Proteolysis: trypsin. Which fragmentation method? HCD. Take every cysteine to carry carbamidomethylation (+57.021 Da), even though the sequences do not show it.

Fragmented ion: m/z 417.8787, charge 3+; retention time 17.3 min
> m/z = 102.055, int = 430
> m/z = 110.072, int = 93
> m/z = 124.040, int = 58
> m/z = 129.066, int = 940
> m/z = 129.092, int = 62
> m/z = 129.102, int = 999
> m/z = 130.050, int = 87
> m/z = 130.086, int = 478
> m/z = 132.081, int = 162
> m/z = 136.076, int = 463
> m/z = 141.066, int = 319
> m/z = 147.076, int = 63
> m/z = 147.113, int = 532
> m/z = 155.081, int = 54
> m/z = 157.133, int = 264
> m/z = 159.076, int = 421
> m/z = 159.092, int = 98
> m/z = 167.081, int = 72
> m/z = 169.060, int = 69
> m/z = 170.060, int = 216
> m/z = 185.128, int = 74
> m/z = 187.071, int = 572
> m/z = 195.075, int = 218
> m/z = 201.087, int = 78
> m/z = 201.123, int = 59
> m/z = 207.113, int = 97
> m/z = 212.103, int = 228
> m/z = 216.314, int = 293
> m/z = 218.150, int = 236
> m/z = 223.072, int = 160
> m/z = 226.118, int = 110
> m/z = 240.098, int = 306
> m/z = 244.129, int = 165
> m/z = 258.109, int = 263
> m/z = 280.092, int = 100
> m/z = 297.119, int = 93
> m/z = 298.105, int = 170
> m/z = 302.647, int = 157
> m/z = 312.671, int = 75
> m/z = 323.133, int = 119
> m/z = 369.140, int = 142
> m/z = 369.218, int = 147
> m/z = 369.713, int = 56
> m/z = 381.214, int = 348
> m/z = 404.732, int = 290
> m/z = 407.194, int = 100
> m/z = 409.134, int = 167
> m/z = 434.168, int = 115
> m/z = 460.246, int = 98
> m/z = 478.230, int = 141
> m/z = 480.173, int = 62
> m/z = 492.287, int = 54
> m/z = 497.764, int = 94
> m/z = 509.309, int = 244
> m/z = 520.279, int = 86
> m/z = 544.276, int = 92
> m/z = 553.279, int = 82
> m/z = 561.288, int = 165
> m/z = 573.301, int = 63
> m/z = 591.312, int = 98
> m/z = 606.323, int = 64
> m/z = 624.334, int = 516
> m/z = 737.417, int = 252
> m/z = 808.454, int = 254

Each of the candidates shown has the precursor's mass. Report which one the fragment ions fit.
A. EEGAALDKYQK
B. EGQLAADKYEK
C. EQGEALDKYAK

C. Looking at matched b and y ions, we get 1 for A, 2 for B and 12 for C.

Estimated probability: 0.99
Matched peaks:
- y1-H2O, 129.102
- internal GE, 187.071
- y1, 147.113
- y5, 624.334
- y1-NH3, 130.086
- immonium Y, 136.076
- a1, 102.055
- internal GE-CO, 159.076
- y3, 381.214
- b2-H2O, 240.098
- y7^2, 404.732
- internal AL-CO, 157.133
- b2, 258.109
- y7, 808.454
- y6, 737.417
- y4, 509.309
- y2, 218.150
- b3-NH3, 298.105
- internal DK, 244.129
- y6^2, 369.218
- internal DKYA, 478.230
- internal DKY, 407.194
- y8-H2O^2, 460.246
- y9^2, 497.764
- b3-H2O, 297.119
- internal LDKY, 520.279
- y10-NH3^2, 553.279
- internal EA, 201.087
- y5^2, 312.671
- internal AL, 185.128
- internal GE-H2O, 169.060
- y5-H2O, 606.323
- y2-NH3, 201.123